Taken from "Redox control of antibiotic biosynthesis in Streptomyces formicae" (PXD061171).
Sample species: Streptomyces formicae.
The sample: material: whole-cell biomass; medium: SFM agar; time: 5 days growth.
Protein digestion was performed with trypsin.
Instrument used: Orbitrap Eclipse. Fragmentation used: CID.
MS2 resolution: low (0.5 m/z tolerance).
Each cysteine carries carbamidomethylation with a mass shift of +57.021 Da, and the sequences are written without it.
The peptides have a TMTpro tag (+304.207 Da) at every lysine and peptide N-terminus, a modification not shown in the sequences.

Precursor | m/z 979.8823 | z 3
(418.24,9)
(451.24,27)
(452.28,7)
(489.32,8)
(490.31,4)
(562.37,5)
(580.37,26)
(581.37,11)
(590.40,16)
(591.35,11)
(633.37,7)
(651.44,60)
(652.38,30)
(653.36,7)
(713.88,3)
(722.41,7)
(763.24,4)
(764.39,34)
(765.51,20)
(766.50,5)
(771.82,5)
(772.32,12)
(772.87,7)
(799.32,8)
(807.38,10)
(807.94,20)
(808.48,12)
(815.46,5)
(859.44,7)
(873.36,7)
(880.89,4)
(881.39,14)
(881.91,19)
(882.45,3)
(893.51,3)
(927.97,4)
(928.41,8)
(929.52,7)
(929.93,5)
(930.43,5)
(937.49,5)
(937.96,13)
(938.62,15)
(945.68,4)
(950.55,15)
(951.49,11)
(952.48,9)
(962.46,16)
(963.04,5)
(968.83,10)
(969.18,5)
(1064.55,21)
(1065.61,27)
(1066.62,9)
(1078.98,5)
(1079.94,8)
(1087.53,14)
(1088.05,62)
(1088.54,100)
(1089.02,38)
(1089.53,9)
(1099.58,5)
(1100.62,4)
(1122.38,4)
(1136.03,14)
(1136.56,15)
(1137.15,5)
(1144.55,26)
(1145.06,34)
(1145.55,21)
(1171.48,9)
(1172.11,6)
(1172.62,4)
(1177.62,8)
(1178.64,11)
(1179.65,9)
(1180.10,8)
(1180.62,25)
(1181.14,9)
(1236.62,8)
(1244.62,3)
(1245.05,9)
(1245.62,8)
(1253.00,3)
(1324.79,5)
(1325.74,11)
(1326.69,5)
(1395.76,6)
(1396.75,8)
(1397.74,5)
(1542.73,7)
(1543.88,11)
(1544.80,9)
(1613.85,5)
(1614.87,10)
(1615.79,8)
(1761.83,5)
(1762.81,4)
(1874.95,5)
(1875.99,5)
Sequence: IATPQLGNTQDVAFLNWIAEK
Posterior probability: 99%
Could also be: none
Modifications: only the fixed ones
Protein: ABC-type probable sulfate transporter, periplasmic binding protein (KY5_6340c, A0A291QIH2)
Position in protein: 156-176
Annotated peaks: 451.24 = y1 | 580.37 = y2 | 651.44 = y3 | 764.39 = y4 | 950.55 = y5 | 1064.55 = y6 | 1177.62 = y7 | 1324.79 = y8 | 1395.76 = y9 | 418.24 = b1 | 489.32 = b2 | 590.40 = b3 | 815.46 = b5 | 1099.58 = b8 | 722.41 = b11^2 | 1542.73 = b12 | 772.32 = b12^2 | 1613.85 = b13 | 807.94 = b13^2 | 881.39 = b14^2 | 937.96 = b15^2 | 1088.05 = b17^2 | 1144.55 = b18^2 | 1180.10 = b19^2 | 633.37 = y3-H2O | 452.28 = y1 isotope | 490.31 = b2 isotope | 581.37 = y2 isotope | 652.38 = y3 isotope | 765.51 = y4 isotope | 951.49 = y5 isotope | 1100.62 = b8 isotope